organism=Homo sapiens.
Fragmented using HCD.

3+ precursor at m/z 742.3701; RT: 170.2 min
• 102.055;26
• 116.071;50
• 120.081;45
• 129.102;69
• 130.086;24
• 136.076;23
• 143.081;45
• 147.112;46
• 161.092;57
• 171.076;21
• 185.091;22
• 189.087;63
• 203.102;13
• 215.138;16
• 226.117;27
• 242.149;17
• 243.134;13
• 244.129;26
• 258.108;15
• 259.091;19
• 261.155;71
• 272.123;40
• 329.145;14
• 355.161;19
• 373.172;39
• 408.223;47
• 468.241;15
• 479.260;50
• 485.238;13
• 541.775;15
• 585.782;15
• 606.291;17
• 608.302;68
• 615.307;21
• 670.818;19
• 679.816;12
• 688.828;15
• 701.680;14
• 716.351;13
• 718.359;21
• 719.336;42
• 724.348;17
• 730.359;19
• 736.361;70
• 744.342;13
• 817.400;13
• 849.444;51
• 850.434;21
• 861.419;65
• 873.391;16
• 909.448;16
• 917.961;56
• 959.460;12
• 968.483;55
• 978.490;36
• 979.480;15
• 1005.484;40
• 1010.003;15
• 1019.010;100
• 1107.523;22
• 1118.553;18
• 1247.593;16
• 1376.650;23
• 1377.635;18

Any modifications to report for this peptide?
No, there is none to report.

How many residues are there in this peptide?
Peptide length = 19 residues.

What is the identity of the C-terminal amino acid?
Lysine, K.

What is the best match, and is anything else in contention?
{"STTTISREELEELQEAFNK": "very high"}

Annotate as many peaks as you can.
147.11 [y1], 261.16 [y2], 408.22 [y3], 479.26 [y4], 608.30 [y5], 736.36 [y6], 849.44 [y7], 978.49 [y8], 1107.52 [y9], 861.42 [y14++], 917.96 [y15++], 968.48 [y16++], 1019.01 [y17++], 189.09 [b2], 1005.48 [b9], 1376.65 [b12], 688.83 [b12++], 909.45 [b16++], 129.10 [y1-H2O], 130.09 [y1-NH3], 244.13 [y2-NH3], 719.34 [y6-NH3], 1010.00 [y17-H2O++], 171.08 [b2-H2O], 272.12 [b3-H2O], 373.17 [b4-H2O], 615.31 [b11-H2O++], 161.09 [a2], 185.09 [int. TT-H2O], 203.10 [int. TT], 215.14 [int. TI], 242.15 [int. LQ], 243.13 [int. EL], 258.11 [int. QE], 259.09 [int. EE], 329.15 [int. QEA], 102.06 [immonium E], 120.08 [immonium F]

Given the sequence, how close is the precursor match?
The calculated m/z equals 742.3693; accordingly, the error equals +1.1 ppm.

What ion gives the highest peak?
Ion: y17++. m/z: 1019.010. Corresponds to the last 17 residues (TTISREELEELQEAFNK), charge 2+.

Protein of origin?
Plastin-1 (PLS1, Q14651), residues 4 to 22.

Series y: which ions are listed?
y1, y2, y3, y4, y5, y6, y7, y8, y9, y14, y15, y16 and y17.